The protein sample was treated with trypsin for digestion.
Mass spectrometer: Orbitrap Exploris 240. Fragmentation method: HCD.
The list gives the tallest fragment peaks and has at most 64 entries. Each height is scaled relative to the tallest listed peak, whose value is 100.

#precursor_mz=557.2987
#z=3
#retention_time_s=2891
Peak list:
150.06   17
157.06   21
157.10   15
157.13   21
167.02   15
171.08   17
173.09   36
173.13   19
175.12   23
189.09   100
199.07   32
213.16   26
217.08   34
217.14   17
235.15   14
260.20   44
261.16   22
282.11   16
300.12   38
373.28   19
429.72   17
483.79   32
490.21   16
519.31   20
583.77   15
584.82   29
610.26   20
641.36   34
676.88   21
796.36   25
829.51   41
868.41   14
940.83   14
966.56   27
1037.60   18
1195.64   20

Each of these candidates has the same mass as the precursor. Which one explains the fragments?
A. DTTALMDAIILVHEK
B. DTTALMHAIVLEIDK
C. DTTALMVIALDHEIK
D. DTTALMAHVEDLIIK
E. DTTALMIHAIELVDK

Answer: D
b and y ions with a match: 6 for A, 7 for B, 7 for C, 11 for D and 6 for E.

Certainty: 0.99
Peaks accounted for: int TA (173.09) | a2 (189.09) | b2-H2O (199.07) | b2 (217.08) | y2 (260.20) | b3-H2O (300.12) | y3 (373.28) | y8 2+ (483.79) | y9 2+ (519.31) | y10 2+ (584.82) | y11 2+ (641.36) | y12 2+ (676.88) | y7 (829.51) | y8 (966.56) | y9 (1037.60)